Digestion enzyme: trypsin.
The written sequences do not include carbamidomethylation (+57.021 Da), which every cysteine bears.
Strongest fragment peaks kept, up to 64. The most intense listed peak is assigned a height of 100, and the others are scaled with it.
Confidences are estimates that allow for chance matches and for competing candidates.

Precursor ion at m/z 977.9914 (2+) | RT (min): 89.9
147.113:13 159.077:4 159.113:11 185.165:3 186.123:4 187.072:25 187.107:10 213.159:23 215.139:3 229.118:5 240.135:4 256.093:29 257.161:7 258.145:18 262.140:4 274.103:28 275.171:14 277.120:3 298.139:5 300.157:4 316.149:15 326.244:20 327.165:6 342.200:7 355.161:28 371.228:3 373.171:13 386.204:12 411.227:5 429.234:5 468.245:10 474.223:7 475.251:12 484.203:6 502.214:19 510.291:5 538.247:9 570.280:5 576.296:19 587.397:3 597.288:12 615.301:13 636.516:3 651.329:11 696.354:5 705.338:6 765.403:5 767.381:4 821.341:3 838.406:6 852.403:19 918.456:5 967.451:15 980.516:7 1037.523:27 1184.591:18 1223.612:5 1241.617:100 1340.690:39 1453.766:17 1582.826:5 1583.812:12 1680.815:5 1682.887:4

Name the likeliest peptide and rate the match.
  GESVELVGFGKFETAEQK - very high

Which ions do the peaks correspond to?
ion	m/z
y1	147.113
a2	159.077
int(SV-CO)	159.113
int(LV-CO)	185.165
int(GK)	186.123
b2	187.072
int(SV)	187.107
int(LV)	213.159
int(VE)	229.118
b3-H2O	256.093
y2-H2O	257.161
y2-NH3	258.145
b3	274.103
y2	275.171
int(FE)	277.120
int(ESV-H2O)	298.139
int(ESV)	316.149
int(VEL)	342.200
b4-H2O	355.161
b4	373.171
y3-H2O	386.204
int(SVEL)	429.234
a5	474.223
y4	475.251
b5-H2O	484.203
b5	502.214
y5	576.296
b6-H2O	597.288
b6	615.301
b7-H2O	696.354
y6	705.338
b15-H2O^2+	767.381
y7	852.403
b9	918.456
y8	980.516
y9	1037.523
y10	1184.591
y11-H2O	1223.612
y11	1241.617
y12	1340.690
y13	1453.766
y14	1582.826
b16	1680.815

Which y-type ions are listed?
y1, y2, y4, y5, y6, y7, y8, y9, y10, y11, y12, y13 and y14.